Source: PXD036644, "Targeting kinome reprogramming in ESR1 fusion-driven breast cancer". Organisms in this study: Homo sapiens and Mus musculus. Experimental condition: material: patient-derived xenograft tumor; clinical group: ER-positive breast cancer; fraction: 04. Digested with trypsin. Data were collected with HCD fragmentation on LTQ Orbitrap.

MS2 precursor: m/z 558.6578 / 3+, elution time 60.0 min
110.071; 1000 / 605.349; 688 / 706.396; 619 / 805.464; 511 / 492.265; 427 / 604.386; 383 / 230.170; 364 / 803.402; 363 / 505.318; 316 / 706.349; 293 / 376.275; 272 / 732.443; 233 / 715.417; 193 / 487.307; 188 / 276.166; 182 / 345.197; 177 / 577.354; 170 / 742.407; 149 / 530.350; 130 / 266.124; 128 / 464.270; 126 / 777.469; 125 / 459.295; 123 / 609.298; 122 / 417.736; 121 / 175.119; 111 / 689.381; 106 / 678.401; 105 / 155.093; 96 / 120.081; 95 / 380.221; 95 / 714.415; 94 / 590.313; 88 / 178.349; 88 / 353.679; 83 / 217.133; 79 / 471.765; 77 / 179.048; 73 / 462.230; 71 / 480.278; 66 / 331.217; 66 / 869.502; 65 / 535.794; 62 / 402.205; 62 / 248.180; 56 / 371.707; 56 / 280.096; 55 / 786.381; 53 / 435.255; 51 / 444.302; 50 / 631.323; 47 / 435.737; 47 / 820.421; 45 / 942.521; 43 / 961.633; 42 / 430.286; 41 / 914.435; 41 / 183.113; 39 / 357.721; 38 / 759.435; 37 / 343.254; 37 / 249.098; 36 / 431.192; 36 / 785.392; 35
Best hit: [TMT6plex]-TIDFVHQVEK[TMT6plex]
Chance of being right: 99%
Mass error: -2.3 ppm | Protein: Spatacsin (SPG11, Q96JI7) | Order taken from the database: D3-F4
Assignments: 110.071 = Imm-H | 120.081 = Imm-F | 230.170 = whole tag | 266.124 = int. HQ | 331.217 = b1 | 357.721 = y4-18^2+ | 376.275 = y1 | 435.255 = y5^2+ | 444.302 = b2 | 471.765 = b6^2+ | 487.307 = y2-18 | 505.318 = y2 | 535.794 = b7^2+ | 604.386 = y3 | 678.401 = a4 | 706.396 = b4 | 715.417 = y4-17 | 732.443 = y4 | 777.469 = a5 | 805.464 = b5 | 869.502 = y5 | 942.521 = b6
Looks chimeric with: [TMT6plex]-DFLHQPPFGETR/3 at m/z 558.29, with 175.119 = y1 | 276.166 = y2 | 462.230 = y4 | 492.265 = b2 | 605.349 = b3 | 609.298 = y5 | 706.349 = y6 | 742.407 = b4 | 803.402 = y7